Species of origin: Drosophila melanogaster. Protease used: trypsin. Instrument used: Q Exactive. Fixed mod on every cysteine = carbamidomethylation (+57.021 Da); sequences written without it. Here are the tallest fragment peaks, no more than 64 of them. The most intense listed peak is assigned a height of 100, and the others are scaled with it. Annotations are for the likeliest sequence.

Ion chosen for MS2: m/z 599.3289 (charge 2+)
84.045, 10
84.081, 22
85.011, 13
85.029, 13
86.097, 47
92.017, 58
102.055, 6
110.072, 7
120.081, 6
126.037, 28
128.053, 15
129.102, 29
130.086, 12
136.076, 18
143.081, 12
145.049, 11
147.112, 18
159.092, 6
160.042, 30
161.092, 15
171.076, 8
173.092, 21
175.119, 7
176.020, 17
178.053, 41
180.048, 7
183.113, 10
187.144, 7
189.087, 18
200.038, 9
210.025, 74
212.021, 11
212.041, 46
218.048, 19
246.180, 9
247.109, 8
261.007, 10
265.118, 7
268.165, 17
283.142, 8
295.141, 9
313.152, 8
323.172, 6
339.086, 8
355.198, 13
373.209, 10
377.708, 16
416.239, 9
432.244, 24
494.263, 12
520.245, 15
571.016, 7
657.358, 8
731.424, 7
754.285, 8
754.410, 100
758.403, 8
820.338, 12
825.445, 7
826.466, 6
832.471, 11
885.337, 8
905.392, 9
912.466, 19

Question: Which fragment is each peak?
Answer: y1 (147.112); y4 (432.244); y6 (657.358); y7 (754.410); y7(2+) (377.708); y8 (825.445); b2 (173.092); b4 (373.209); y1-18 (129.102); y1-17 (130.086); b3-18 (268.165); b4-18 (355.198); int(QPS-18) (295.141); int(QPS) (313.152); int(PPQ) (323.172); imm(Q-17) (84.045); imm(K-17) (84.081); imm(L/I) (86.097)

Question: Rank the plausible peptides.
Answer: ATLSAPPQPSTK
How sure: 0.99
Alternatives: none close

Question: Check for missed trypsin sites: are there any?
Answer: None.

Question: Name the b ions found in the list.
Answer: b2 and b4.

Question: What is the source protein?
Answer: Splicing factor 3A subunit 1 (Sf3a1, Q9VEP9), residues 562 to 573.

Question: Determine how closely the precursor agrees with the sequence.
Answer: The calculated m/z is 599.3273, so the error is +2.6 ppm.